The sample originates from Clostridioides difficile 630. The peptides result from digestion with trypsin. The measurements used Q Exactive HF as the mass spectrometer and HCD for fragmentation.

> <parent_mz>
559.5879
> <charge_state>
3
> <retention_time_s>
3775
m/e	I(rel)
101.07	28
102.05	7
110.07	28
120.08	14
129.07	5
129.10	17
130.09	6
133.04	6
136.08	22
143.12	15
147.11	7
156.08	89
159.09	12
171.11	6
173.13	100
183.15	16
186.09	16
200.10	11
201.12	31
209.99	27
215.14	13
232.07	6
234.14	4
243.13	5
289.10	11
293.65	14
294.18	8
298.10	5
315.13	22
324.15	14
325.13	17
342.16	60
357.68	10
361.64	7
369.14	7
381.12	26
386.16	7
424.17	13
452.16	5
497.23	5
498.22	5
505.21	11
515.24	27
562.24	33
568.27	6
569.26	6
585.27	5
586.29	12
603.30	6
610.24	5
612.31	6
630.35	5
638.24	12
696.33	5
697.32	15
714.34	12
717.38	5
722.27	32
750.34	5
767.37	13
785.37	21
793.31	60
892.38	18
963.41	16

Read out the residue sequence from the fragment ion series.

The neutral mass calculated from the precursor m/z 559.5879 and charge 3+ is 1675.742 Da.

y series, C-terminal residue first, counted from water plus a proton (19.018):
y1 156.08: +137.06 = H
y2 342.16: +186.08 = W
y3 505.21: +163.05 = Y
y4 562.24: +57.03 = G
y5 722.27: +160.03 = C(+57.02)
y6 793.31: +71.04 = A
y7 892.38: +99.07 = V
y8 963.41: +71.03 = A
Mass difference, last y ion to MH+: 713.34 = a gap of unknown composition

The b series goes from the N-terminus, and its starting value is a proton (1.007):
b2 201.12: +200.11 = perhaps L/I + S, or T + V (order unknown)
b? 515.24: +314.12 = perhaps Q + W (order unknown)
b? 586.29: +71.05 = A
b? 714.34: +128.05 = Q
b? 785.37: +71.03 = A

These steps get as far as (200.11 Da)(314.12 Da)AQAVAC[+57.0215]GYWH, leaving the gaps open.

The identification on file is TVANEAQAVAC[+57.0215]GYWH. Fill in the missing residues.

200.11 Da is TV, whose residues add up to 200.116.
314.12 Da is ANE, whose residues add up to 314.123.
Its calculated mass is 1675.741 Da, and the precursor gives 1675.742.

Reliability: confident
Peak annotations: 173.13 a2, 156.08 y1, 793.31 y6, 342.16 y2, 562.24 y4, 722.27 y5, 201.12 b2, 101.07 Imm-Q, 110.07 Imm-H, 515.24 b5, 381.12 int C[+57.0215]GY, 136.08 Imm-Y, 315.13 int ANE, 785.37 b8, 892.38 y7, 963.41 y8, 186.09 int AN, 143.12 int VA-CO, 697.32 b7-NH3, 324.15 y2-H2O, 767.37 b8-H2O, 159.09 Imm-W, 714.34 b7, 586.29 b6, 200.10 int AQ, 289.10 int AC[+57.0215]G, 505.21 y3, 361.64 y5++, 386.16 int ANEA, 102.05 Imm-E, 569.26 b6-NH3, 133.04 Imm-C(cam), 568.27 b6-H2O, 171.11 int VA, 232.07 int AC[+57.0215], 497.23 b5-H2O, 498.22 b5-NH3, 696.33 b7-H2O